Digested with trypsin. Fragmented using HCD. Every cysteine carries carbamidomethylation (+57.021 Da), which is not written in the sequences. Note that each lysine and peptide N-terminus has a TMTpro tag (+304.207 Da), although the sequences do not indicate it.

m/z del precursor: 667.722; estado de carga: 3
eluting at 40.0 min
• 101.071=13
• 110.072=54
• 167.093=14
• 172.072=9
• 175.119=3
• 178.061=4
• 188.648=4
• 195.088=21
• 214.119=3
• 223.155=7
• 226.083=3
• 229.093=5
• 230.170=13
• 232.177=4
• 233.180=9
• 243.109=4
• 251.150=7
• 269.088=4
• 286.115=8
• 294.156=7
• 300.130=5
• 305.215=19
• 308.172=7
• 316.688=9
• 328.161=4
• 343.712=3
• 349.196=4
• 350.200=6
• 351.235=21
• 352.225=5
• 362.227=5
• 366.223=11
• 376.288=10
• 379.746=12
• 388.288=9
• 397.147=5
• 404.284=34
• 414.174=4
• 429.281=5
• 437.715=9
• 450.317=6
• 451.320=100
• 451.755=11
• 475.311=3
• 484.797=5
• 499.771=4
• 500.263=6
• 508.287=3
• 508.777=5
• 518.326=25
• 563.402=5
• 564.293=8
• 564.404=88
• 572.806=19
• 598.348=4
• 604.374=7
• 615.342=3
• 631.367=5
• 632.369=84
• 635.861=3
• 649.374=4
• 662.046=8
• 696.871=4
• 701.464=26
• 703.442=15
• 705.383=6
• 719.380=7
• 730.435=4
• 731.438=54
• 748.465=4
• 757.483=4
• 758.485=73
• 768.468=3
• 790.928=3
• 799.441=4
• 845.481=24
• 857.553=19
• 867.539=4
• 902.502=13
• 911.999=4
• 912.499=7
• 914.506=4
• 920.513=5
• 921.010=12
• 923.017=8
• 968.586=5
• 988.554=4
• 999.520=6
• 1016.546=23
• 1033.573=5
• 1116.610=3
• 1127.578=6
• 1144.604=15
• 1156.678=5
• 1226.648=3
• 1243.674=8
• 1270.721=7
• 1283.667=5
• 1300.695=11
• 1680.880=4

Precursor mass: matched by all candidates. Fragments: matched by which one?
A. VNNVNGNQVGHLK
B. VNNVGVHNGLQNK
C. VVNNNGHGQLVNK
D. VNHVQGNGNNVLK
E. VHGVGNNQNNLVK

A
How many b and y ions match? 23 for A, 8 for B, 9 for C, 6 for D and 3 for E.

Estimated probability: 99%
Marked peaks:
451.32 y1
564.40 y2
632.37 b3
758.49 y4
110.07 imm H
731.44 b4
404.28 b1
701.46 y3
518.33 b2
845.48 b5
1016.55 b7
195.09 int(GH)
351.24 y3^2
857.55 y5
305.22 cleaved tag
1144.60 b8
703.44 a4
167.09 int(GH-CO)
902.50 b6
101.07 imm Q
379.75 y4^2
1300.70 b10
376.29 a1
172.07 int(NG)
1243.67 b9
286.12 int(NGN)
662.05 parent-NH3^3
719.38 b11^2
308.17 int(GHL)
251.15 int(HL)
223.16 int(HL-CO)
1270.72 y9
604.37 a3
294.16 int(VGH)
1127.58 b8-NH3
999.52 b7-NH3
229.09 int(NN)
968.59 y6-NH3
1283.67 b10-NH3
484.80 y6-NH3^2
300.13 int(GNQ)
1156.68 y8
429.28 y5^2
243.11 int(NQ)
328.16 int(NNV)
414.17 int(NGNQ)
799.44 y12^2
988.55 a7
1116.61 a8
214.12 int(NV)
615.34 b3-NH3
790.93 y12-NH3^2
1226.65 b9-NH3
635.86 y9^2